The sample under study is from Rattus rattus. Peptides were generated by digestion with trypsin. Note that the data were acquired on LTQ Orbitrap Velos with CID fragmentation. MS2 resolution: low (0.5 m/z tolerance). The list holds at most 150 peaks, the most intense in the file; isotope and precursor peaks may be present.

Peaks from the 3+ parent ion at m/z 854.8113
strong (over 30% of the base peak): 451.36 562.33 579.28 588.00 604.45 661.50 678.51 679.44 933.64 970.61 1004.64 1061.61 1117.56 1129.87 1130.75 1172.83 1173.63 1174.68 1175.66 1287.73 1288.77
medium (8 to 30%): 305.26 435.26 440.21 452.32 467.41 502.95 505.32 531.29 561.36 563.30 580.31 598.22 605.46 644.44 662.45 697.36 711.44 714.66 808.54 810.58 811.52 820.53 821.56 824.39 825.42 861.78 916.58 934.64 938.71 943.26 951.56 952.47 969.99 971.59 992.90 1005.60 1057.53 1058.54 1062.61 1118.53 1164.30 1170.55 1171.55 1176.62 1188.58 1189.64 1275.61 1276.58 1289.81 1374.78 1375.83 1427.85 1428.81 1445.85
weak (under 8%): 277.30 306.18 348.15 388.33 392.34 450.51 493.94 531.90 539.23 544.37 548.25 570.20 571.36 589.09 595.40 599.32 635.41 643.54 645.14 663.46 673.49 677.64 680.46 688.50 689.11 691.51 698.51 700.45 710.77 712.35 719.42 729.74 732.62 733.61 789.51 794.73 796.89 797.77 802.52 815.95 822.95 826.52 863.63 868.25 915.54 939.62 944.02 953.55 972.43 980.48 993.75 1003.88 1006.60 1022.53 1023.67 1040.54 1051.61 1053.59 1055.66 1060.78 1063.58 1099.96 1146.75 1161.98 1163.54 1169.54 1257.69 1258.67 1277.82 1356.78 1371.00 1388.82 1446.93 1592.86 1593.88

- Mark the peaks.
  451.36	y1 +K(itraq8)
579.28	y2 +Q
678.51	y3 +V
970.61	y5 +EY
1117.56	y6 +M(ox)
1188.58	y7 +A
1275.61	y8 +S
1388.82	y9 +L
392.34	b1 +(itraq8)-S
505.32	b2 +I
604.45	b3 +V
691.51	b4 +S
820.53	b5 +E
933.64	b6 +L
1004.64	b7 +A
502.95	b7^2
1061.61	b8 +G
1174.68	b9 +L
588.00	b9^2
1287.73	b10 +L
644.44	b10^2
1374.78	b11 +S
1445.85	b12 +A
1592.86	b13 +M(ox)
861.78	b14^2 +E
943.26	b15^2 +Y
992.90	b16^2 +V
561.36	y2-H2O
661.50	y3-NH3
1257.69	y8-H2O
673.49	b4-H2O
802.52	b5-H2O
915.54	b6-H2O
1427.85	b12-H2O
714.66	b12-H2O^2
452.32	y1 13C
580.31	y2 13C
605.46	b3 13C
662.45	y3-NH3 13C
679.44	y3 13C
821.56	b5 13C
934.64	b6 13C
971.59	y5 13C
1005.60	b7 13C
1062.61	b8 13C
1118.53	y6 13C
1175.66	b9 13C
1189.64	y7 13C
1276.58	y8 13C
1288.77	b10 13C
1375.83	b11 13C
1428.81	b12-H2O 13C
1446.93	b12 13C
1593.88	b13 13C

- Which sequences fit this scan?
  * (itraq8)-SIVSELAGLLSAM(ox)EYVQK(itraq8), 0.99